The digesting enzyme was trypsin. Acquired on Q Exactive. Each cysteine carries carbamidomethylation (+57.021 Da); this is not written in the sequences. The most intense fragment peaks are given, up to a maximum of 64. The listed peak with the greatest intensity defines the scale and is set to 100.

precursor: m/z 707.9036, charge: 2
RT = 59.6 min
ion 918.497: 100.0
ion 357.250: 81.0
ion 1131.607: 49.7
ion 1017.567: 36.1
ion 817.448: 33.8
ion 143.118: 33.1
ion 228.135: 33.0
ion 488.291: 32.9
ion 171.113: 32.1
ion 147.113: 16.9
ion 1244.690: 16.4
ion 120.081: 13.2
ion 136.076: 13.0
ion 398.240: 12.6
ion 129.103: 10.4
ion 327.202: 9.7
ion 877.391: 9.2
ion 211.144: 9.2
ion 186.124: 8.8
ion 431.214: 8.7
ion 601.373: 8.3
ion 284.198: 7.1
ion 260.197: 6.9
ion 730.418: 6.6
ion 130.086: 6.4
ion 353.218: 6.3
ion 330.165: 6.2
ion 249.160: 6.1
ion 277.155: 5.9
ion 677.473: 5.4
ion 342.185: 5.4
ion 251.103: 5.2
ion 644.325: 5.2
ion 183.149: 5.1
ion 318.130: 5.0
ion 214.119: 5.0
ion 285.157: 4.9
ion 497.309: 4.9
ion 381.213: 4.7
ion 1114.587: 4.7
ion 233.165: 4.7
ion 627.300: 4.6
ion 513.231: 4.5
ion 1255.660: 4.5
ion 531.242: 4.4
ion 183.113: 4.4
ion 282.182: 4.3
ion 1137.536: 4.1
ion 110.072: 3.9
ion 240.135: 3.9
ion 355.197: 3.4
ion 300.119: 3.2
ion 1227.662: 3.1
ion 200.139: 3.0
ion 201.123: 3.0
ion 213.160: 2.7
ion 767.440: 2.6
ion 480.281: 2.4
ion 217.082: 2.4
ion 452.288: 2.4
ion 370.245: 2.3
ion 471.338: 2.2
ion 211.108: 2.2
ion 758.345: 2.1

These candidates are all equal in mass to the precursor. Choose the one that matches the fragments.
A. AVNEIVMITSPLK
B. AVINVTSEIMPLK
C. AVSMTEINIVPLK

B, that is, AVINVTSEIMPLK.

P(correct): 99%
Interpreted peaks: 129.10 = y1-H2O; 130.09 = y1-NH3; 143.12 = a2; 147.11 = y1; 171.11 = b2; 183.11 = internal VT-H2O; 183.15 = internal PL-CO; 186.12 = internal NV-CO; 200.14 = internal IN-CO; 201.12 = internal VT; 211.14 = internal PL; 213.16 = internal VI; 214.12 = internal NV; 217.08 = internal SE; 228.14 = internal IN; 260.20 = y2; 284.20 = b3; 300.12 = internal TSE-H2O; 318.13 = internal TSE; 327.20 = internal VIN; 330.17 = internal SEI; 342.19 = internal IMP; 357.25 = y3; 370.25 = a4; 381.21 = b4-NH3; 398.24 = b4; 431.21 = internal TSEI; 480.28 = b5-NH3; 488.29 = y4; 497.31 = b5; 601.37 = y5; 730.42 = y6; 817.45 = y7; 918.50 = y8; 1017.57 = y9; 1114.59 = y10-NH3; 1131.61 = y10; 1227.66 = y11-NH3; 1244.69 = y11